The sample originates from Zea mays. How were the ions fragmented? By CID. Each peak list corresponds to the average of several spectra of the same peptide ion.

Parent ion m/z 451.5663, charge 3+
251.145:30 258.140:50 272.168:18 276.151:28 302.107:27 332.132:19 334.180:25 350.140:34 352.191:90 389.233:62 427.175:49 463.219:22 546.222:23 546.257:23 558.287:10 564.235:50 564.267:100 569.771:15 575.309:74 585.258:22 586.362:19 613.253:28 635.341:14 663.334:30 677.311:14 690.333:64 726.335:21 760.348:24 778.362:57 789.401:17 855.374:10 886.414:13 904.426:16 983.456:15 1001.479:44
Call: TLHPDVDWLEK 0.99
PTMs: none
Calculated monoisotopic mass: 1351.6772 Da
Explained intensity: 84%
Stretches of unproven order: T1-L2, E10-K11
Explained peaks:
251.145	internal LH
258.140	y2-H2O
276.151	y2
302.107	internal DW
334.180	b3-H2O
350.140	internal HPD
352.191	b3
389.233	y3
427.175	internal PDVD
463.219	internal LHPD
546.257	b5-H2O
558.287	y4-NH3
564.267	b5
569.771	y9²⁺
575.309	y4
613.253	internal PDVDW
635.341	a6
663.334	b6
690.333	y5
726.335	internal PDVDWL
760.348	b7-H2O
778.362	b7
789.401	y6
886.414	y7-H2O
904.426	y7
1001.479	y8